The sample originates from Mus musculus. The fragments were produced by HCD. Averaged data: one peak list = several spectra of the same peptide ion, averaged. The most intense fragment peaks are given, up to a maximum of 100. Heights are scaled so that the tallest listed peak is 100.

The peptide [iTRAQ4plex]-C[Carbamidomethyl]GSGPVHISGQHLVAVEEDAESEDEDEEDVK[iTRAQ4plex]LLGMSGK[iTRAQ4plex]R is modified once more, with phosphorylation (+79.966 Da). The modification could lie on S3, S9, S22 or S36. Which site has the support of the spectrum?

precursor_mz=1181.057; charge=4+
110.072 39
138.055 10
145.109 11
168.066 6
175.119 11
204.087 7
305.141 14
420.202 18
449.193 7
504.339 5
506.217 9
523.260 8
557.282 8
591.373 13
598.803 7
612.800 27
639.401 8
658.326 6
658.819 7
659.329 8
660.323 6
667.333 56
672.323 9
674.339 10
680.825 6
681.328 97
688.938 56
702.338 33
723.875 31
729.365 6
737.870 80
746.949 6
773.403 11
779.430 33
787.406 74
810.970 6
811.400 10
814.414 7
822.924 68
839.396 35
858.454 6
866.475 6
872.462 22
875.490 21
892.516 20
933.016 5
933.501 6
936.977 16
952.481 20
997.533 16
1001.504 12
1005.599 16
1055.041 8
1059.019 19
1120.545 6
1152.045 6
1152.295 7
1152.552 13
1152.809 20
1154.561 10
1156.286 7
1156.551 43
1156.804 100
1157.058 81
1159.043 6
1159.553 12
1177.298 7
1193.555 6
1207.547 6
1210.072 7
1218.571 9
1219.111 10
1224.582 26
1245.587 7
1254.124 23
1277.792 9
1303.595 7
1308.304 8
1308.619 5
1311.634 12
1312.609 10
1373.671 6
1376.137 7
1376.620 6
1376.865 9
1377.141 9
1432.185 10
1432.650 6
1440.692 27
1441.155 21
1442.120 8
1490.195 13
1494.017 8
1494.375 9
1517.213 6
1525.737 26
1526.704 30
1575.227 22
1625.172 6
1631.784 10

Compatible with b12(2+) at 681.328, b13(2+) at 737.870 and b14(2+) at 787.406: S22. Not compatible: S9. Judged by y10(2+) at 688.938, y6 at 779.430 and y13(2+) at 875.490, the fit is to S22 and not to S36. The signal assigned to b12(2+) at 681.328, b13(2+) at 737.870 and b14(2+) at 787.406 is compatible with S22 and not with S3. The modification is located at S22, i.e. [iTRAQ4plex]-C[Carbamidomethyl]GSGPVHISGQHLVAVEEDAES[Phospho]EDEDEEDVK[iTRAQ4plex]LLGMSGK[iTRAQ4plex]R.

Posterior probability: 99%
Fragment annotation: imm(H) at 110.072 | cleaved tag at 145.109 | y1 at 175.119 | b1 at 305.141 | b7(2+) at 420.202 | b3 at 449.193 | y3 at 504.339 | b4 at 506.217 | y4 at 591.373 | b11(2+) at 612.800 | y9(2+) at 639.401 | b12-H2O(2+) at 672.323 | a6 at 674.339 | b12(2+) at 681.328 | y10(2+) at 688.938 | b6 at 702.338 | b13-NH3(2+) at 729.365 | b13(2+) at 737.870 | y6 at 779.430 | b14(2+) at 787.406 | y12(2+) at 810.970 | a7 at 811.400 | b15-NH3(2+) at 814.414 | b15(2+) at 822.924 | b7 at 839.396 | b16(2+) at 872.462 | y13(2+) at 875.490 | y7 at 892.516 | y14(2+) at 933.016 | b17(2+) at 936.977 | b8 at 952.481 | y15(2+) at 997.533 | b18(2+) at 1001.504 | y8 at 1005.599 | y16(2+) at 1055.041 | b19(2+) at 1059.019 | p-H3PO4(4+) at 1156.551 | p-H3PO4(4+) isotope at 1156.804 | p-H3PO4(4+) 2nd isotope at 1157.058 | b21(2+) at 1159.043 | b21(2+) isotope at 1159.553 | b22-H3PO4(2+) at 1193.555 | b11 at 1224.582 | y20-H3PO4(2+) at 1254.124 | y9 at 1277.792 | y21-H3PO4(2+) at 1311.634 | y34(3+) at 1373.671 | y22-H3PO4(2+) at 1376.137 | y22-H3PO4(2+) isotope at 1376.620 | y10 at 1376.865 | y22-H3PO4(2+) 2nd isotope at 1377.141 | y24-H3PO4(2+) at 1490.195 | y25-H3PO4(2+) at 1525.737 | y27-H3PO4(2+) at 1631.784